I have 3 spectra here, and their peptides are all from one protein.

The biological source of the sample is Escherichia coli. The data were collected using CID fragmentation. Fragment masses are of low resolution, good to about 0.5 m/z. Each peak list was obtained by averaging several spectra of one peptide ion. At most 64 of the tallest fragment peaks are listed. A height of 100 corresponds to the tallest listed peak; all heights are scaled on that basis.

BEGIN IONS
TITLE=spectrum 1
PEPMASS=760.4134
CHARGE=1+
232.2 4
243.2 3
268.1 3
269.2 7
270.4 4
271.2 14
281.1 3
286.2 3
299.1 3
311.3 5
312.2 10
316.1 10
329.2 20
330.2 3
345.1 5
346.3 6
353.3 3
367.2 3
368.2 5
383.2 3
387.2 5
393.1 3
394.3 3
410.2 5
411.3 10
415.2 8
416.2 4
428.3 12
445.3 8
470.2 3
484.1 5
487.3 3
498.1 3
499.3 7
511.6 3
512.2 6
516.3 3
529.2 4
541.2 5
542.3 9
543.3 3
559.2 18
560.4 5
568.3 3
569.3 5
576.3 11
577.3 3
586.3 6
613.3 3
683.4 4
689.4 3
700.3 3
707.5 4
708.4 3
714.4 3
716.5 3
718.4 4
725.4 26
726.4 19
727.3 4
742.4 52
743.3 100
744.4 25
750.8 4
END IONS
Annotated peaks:
- b3, 316.1
- y3-NH3, 329.2
- y4, 445.3
- y5, 576.3
- y5 iso1, 577.3
- p-H2O, 742.4
- p-NH3, 743.3
Suggested sequence: AIMVNGR
Certainty: confident

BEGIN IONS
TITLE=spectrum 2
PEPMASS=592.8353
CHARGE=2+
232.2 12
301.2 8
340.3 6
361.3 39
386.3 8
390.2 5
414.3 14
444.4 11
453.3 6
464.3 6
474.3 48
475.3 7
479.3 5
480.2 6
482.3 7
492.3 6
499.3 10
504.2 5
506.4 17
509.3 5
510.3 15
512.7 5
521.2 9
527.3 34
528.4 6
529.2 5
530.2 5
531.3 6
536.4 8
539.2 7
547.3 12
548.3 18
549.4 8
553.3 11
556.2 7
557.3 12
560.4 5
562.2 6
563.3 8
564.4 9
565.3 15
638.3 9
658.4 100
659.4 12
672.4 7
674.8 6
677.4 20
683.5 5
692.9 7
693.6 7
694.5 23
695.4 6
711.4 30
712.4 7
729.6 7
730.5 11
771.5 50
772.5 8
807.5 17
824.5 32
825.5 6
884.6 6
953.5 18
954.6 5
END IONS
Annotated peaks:
- y2, 232.2
- b3, 301.2
- y3, 361.3
- y7++ or a4, 386.3
- b4, 414.3
- y4, 474.3
- y4 iso1, 475.3
- a5, 499.3
- b5-H2O, 509.3
- b5-NH3, 510.3
- b5, 527.3
- b5 iso1, 528.4
- y10++, 564.4
- y6, 658.4
- y6 iso1, 659.4
- b7, 711.4
- b7 iso1, 712.4
- y7, 771.5
- y7 iso1, 772.5
- b8-NH3, 807.5
- b8, 824.5
- b8 iso1, 825.5
- y8, 884.6
- b9, 953.5
- b9 iso1, 954.6
Suggested sequence: GENLLALLEGR
Certainty: confident

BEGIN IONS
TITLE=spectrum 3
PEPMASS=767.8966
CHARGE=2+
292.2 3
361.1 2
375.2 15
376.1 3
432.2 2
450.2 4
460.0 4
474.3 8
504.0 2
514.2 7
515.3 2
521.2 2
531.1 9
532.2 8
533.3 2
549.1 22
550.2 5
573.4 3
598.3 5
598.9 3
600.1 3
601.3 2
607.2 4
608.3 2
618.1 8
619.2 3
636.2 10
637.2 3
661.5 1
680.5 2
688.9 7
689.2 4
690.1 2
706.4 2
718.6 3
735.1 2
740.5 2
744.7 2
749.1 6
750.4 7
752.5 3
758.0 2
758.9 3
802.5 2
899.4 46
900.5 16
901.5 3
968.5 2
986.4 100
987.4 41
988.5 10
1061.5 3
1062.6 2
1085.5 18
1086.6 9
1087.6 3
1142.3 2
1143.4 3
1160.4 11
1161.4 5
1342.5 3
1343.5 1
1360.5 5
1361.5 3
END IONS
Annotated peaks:
- y3, 375.2
- y3 iso1, 376.1
- y4, 474.3
- a5, 521.2
- b5-H2O, 531.1
- b5, 549.1
- b5 iso1, 550.2
- y5, 573.4
- y11++, 607.2
- b6-H2O, 618.1
- b6, 636.2
- b6 iso1, 637.2
- y12++, 688.9
- p-H2O++, 758.9
- y8, 899.4
- y8 iso1, 900.5
- y9, 986.4
- y9 iso1, 987.4
- b10, 1061.5
- b10 iso1, 1062.6
- y10, 1085.5
- y10 iso1, 1086.6
- b11-NH3, 1143.4
- b11, 1160.4
- b11 iso1, 1161.4
- b13-H2O, 1342.5
- b13, 1360.5
- b13 iso1, 1361.5
Suggested sequence: ASYQVSPNDVVSIR
Certainty: confident

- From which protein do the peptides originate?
  Small ribosomal subunit protein uS4 (rpsD, P0A7V8).

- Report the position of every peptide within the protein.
  GENLLALLEGR (87-97), AIMVNGR (122-128), ASYQVSPNDVVSIR (133-146).

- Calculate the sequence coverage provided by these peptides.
  Residues covered: 32; residues in the protein: 206; coverage: 16%.